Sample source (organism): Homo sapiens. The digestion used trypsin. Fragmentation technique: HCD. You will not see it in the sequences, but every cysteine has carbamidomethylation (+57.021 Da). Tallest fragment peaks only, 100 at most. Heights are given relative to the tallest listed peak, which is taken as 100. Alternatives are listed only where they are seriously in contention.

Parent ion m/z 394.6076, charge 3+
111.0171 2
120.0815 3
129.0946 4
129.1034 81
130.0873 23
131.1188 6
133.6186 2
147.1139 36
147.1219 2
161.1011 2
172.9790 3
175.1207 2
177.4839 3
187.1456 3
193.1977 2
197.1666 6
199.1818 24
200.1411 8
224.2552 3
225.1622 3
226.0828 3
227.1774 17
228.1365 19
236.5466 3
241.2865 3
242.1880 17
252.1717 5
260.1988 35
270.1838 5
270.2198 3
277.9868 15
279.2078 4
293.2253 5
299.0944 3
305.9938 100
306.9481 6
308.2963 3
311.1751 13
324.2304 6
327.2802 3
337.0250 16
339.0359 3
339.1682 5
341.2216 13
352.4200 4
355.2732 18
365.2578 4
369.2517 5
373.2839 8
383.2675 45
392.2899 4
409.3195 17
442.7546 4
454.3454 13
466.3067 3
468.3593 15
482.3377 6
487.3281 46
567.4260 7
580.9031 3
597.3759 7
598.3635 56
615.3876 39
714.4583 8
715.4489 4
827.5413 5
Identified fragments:
  147.1139 y1 +K
  260.1988 y2 +L
  373.2839 y3 +I
  187.1456 y3++
  487.3281 y4 +N
  615.3876 y5 +Q
  714.4583 y6 +V
  827.5413 y7 +L
  242.1880 b2 +LK
  355.2732 b3 +L
  468.3593 b4 +L
  567.4260 b5 +V
  129.1034 y1-H2O
  130.0873 y1-NH3
  598.3635 y5-NH3
  225.1622 b2-NH3
  327.2802 a3
  341.2216 internal LVQ
  454.3454 internal KLLV
Peptide: LKLLVQNILK
Conf.: secure
Monoisotopic mass: 1180.7907 Da | Error: +8.7 ppm | Share of listed intensity explained: 51% | Bond coverage: 8 of 9 | Species: Homo sapiens | Neutral mass: 1180.801 Da | Residues the ladder does not order: L1-K2